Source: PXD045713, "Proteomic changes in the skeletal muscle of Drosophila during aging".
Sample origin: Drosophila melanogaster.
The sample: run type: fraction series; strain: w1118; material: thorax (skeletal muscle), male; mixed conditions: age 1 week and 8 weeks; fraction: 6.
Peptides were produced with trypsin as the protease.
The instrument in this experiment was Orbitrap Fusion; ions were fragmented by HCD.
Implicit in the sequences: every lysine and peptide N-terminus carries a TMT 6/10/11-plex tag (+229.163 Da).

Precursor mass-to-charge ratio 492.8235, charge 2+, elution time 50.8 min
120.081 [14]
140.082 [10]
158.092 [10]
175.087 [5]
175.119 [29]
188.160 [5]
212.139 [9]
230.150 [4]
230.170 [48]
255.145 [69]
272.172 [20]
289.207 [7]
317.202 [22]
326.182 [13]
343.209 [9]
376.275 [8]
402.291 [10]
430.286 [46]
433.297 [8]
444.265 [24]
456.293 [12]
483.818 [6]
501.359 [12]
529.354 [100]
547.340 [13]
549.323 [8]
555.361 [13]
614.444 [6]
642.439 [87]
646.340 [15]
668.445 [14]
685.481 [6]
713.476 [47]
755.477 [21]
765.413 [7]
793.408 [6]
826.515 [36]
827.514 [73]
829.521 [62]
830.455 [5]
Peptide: SLVLAPR [firm, 99%]
Modified residues: only the fixed ones
Formula: C42[13C]4H82N11[15N]O11
Precursor mass error: -0.6 ppm
Intensity explained: 64%
Bonds covered: 6 of 6
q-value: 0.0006
Neutral mass: 983.632 Da
Fragment matches: 175.119 y1, 272.172 y2, 343.209 y3, 456.293 y4, 555.361 y5, 668.445 y6, 317.202 b1, 430.286 b2, 529.354 b3, 642.439 b4, 713.476 b5, 158.092 y1-NH3, 255.145 y2-NH3, 326.182 y3-NH3, 289.207 a1, 402.291 a2, 501.359 a3, 614.444 a4, 685.481 a5, 483.818 prec-H2O++, 230.170 intact tag